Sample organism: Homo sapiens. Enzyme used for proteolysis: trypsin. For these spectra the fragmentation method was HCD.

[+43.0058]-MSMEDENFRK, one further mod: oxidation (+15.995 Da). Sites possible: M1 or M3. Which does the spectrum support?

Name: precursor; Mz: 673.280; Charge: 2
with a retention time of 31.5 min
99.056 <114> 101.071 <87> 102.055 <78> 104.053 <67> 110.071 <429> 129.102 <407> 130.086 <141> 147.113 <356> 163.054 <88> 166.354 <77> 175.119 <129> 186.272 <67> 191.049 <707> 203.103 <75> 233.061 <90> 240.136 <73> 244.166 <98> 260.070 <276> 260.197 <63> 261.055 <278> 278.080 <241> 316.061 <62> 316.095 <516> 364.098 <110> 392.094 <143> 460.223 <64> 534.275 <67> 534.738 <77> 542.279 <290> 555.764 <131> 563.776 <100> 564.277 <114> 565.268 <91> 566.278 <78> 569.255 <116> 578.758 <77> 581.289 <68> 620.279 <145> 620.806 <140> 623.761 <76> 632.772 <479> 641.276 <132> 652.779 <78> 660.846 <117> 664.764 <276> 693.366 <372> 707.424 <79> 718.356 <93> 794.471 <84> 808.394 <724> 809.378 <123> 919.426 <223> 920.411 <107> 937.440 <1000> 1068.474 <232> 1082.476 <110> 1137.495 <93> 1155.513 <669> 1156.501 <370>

The peptide is [+43.0058]-M[+15.9949]SMEDENFRK; the site is M1. Agreement with b(1) at 191.049, b(2) at 278.080 and y(9) at 1155.513 is found for M1 but not for M3.

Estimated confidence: secure
Assigned peaks: 102.06 -> Imm-E, 104.05 -> Imm-M, 129.10 -> y(1)-H2O, 130.09 -> y(1)-NH3, 147.11 -> y(1), 163.05 -> a(1), 191.05 -> b(1), 260.07 -> b(2)-H2O, 278.08 -> b(2), 534.74 -> y(8)^2+, 569.26 -> y(9)-H2O^2+, 641.28 -> prec-CH4SO^2+, 664.76 -> prec-NH3^2+, 693.37 -> y(5), 808.39 -> y(6), 919.43 -> y(7)-H2O, 920.41 -> y(7)-NH3, 937.44 -> y(7), 1068.47 -> y(8), 1137.50 -> y(9)-H2O, 1155.51 -> y(9)